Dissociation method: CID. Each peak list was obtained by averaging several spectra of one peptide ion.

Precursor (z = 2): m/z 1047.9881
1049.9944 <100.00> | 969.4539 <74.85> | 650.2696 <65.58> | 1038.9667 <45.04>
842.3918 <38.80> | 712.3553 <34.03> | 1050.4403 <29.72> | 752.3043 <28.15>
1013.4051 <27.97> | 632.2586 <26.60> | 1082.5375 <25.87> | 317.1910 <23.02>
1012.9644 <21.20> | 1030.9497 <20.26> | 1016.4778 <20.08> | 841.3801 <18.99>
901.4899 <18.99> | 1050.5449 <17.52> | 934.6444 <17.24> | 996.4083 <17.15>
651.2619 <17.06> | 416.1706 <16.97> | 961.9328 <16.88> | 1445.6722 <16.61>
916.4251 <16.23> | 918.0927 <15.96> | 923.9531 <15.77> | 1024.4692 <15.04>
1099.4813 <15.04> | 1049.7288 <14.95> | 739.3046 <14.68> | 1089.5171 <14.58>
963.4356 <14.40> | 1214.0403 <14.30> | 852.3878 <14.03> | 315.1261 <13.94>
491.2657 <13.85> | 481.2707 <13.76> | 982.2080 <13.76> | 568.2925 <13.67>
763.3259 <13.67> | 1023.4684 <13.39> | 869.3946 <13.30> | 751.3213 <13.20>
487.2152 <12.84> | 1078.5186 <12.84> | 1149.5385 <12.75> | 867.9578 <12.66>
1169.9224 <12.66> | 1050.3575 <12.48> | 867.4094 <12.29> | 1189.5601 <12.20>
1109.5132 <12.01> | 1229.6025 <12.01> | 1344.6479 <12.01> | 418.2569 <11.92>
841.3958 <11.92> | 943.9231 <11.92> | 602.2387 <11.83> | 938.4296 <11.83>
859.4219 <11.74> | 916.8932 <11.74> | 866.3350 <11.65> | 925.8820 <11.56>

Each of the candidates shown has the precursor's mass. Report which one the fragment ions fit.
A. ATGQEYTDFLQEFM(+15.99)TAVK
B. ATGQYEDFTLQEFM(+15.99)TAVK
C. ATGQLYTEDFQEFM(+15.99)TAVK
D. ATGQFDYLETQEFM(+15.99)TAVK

A - ATGQEYTDFLQEFM(+15.99)TAVK.

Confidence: 99%
Peak annotations:
int(GQE)	315.1261
int(TGQE)	416.1706
y4	418.2569
b5	487.2152
b6-H2O	632.2586
b6	650.2696
b6 isotope	651.2619
y6	712.3553
b7	751.3213
y7	841.3958
b8	866.3350
y14 2+	869.3946
y16 2+	961.9328
y8	969.4539
b9	1013.4051
parent-H2O 2+	1038.9667
y9	1082.5375
y10	1229.6025
y11	1344.6479
y12	1445.6722